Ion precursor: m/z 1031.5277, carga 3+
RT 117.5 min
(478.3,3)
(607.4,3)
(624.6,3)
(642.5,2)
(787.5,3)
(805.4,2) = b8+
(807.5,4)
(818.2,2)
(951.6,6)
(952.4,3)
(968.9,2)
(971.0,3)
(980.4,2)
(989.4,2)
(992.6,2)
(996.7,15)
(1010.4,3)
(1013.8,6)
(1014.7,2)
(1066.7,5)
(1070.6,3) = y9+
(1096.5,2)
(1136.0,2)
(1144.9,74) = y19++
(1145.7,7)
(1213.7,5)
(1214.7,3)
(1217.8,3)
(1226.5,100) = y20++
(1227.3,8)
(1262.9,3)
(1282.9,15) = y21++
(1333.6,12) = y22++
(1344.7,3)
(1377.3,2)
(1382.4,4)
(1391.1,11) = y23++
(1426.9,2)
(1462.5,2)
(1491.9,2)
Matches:
1. VAAADTIYPFTQAENVW[+31.9898]LPNKNDIIEK (outside chance, 35%)
2. something unlisted (favoured, 65%)
Measured neutral mass: 3091.561 Da

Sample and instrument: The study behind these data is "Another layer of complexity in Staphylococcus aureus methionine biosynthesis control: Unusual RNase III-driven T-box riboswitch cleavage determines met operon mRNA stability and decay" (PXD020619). Source organism: Staphylococcus aureus subsp. aureus str. Newman. Conditions of this sample: strain: Newman; material: cells; medium: chemically defined medium without methionine; treatment: methionine addition after methionine deprivation; dose: 10 mM methionine; time: 60 min after methionine addition; method: Orbitrap Elite, label-free. The protease used was trypsin. Fragment ions were generated by CID. Expect fragment mass errors of up to 0.5 m/z.